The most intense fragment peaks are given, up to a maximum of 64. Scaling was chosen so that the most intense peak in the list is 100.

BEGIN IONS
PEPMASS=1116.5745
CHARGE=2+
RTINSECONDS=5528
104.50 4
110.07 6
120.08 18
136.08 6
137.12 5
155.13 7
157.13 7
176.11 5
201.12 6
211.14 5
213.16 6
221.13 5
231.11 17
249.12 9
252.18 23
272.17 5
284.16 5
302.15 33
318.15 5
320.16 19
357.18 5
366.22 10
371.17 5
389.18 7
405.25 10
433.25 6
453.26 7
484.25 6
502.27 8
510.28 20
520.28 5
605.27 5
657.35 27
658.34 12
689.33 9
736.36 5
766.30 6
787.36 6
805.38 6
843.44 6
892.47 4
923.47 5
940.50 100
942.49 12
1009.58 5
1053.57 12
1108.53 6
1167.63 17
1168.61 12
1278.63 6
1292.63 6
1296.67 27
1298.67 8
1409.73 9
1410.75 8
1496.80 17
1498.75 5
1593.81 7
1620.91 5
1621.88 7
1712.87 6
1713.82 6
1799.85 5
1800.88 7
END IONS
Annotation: 120.08 = immonium F, 137.12 = y1-H2O+, 155.13 = y1+, 201.12 = int LS, 211.14 = int LP, 221.13 = a2+, 231.11 = b2-H2O+, 249.12 = b2+, 252.18 = y2+, 284.16 = int PSV, 302.15 = b3-H2O+, 320.16 = b3+, 357.18 = int IEN, 366.22 = y3+, 405.25 = a4+, 433.25 = b4+, 453.26 = y4+, 502.27 = b5-H2O+, 510.28 = y5+, 520.28 = b5+, 657.35 = y6+, 736.36 = b7+, 805.38 = b8-H2O+, 843.44 = y8+, 923.47 = y9-NH3+, 940.50 = y9+, 1053.57 = y10+, 1167.63 = y11+, 1292.63 = b12+, 1296.67 = y12+, 1496.80 = y14+, 1712.87 = y16+
Match: FTALSSESIENLPSVFGSNPK(+8) (99%)
PTMs: a heavy SILAC label on K21 | Formula: C93[13C]6H154N22[15N]2O34 | Error: +6.4 ppm | Matched intensity: 68% | Bond coverage: 16 of 20 | Protein match: Golgi-specific brefeldin A-resistance guanine nucleotide exchange factor 1 (GBF1, Q92538) | Protein positions: 985-1005 | Species: Homo sapiens

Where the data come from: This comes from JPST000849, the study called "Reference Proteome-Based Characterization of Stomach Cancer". Material from Homo sapiens was analysed. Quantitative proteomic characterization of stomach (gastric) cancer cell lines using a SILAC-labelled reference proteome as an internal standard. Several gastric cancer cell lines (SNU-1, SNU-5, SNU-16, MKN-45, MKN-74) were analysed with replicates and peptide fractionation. Proteolysis was carried out with trypsin. MS/MS on Q Exactive, fragmentation by HCD.